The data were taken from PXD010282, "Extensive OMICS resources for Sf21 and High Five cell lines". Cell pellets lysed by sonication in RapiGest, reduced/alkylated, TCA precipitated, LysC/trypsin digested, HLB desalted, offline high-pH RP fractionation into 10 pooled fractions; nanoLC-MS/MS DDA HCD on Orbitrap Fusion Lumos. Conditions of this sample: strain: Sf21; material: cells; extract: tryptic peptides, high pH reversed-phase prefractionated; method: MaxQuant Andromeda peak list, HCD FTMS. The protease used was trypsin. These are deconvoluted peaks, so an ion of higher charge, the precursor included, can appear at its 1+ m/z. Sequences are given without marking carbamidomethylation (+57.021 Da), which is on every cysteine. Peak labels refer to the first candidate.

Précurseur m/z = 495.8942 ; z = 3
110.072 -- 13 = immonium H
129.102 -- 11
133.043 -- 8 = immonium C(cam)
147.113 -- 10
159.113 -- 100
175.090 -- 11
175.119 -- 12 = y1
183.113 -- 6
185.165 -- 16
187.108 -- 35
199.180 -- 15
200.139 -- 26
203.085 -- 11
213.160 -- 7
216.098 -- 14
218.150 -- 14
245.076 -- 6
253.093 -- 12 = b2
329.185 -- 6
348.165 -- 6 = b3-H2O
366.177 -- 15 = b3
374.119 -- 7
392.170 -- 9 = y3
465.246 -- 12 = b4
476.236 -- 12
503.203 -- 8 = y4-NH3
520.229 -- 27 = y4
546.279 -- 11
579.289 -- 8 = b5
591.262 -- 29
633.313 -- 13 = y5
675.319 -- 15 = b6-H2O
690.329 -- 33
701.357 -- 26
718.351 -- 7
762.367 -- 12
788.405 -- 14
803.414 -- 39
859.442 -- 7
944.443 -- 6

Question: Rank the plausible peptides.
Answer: HDLVNNCIQCGR
ID confidence: 0.99
Other contenders: nothing close